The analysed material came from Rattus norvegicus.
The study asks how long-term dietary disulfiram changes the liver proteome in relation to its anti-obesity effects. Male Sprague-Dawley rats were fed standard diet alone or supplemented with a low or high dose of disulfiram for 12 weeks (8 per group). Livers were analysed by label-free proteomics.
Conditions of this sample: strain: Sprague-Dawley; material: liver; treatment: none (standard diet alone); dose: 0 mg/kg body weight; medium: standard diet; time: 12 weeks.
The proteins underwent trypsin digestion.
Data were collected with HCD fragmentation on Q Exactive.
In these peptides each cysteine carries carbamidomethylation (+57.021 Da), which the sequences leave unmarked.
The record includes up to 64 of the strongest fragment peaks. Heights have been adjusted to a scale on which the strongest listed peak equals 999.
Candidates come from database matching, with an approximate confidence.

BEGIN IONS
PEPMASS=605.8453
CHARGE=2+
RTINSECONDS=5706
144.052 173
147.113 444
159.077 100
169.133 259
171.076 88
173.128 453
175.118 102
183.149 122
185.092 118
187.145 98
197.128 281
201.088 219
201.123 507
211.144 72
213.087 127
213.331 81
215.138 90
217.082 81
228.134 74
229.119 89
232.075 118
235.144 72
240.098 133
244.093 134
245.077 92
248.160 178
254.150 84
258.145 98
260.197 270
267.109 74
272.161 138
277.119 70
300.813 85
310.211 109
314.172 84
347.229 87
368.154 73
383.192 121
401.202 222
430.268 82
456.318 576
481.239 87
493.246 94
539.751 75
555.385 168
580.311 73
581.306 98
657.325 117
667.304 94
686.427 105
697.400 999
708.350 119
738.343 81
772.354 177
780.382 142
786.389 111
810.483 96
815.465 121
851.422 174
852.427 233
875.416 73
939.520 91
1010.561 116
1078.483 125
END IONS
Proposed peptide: SLAELPGPGTLR (90%)
Molecular formula: C53H91N15O17 | Calculated monoisotopic mass: 1209.6717 Da | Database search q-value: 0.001 | Protein match: Sterol 26-hydroxylase, mitochondrial (Cyp27a1, P17178) | Location: 58-69
Interpreted peaks: 697.400 = y7+; 201.123 = b2+; 173.128 = a2+; 401.202 = b4+; 272.161 = b3+; 383.192 = b4-H2O+; 1010.561 = y10+; 175.118 = y1+; 810.483 = y8+; 939.520 = y9+; 254.150 = b3-H2O+; 314.172 = int(LAE)
Probably co-isolated: ITEHVEAAM[Oxidation]EMVPVLK [z=3] - 147.113 = y1+; 215.138 = b2+; 260.197 = y2+; 456.318 = y4+; 481.239 = b4+; 555.385 = y5+; 580.311 = b5+; 686.427 = y6+; 780.382 = b7+; 815.465 = y7+; 851.422 = b8+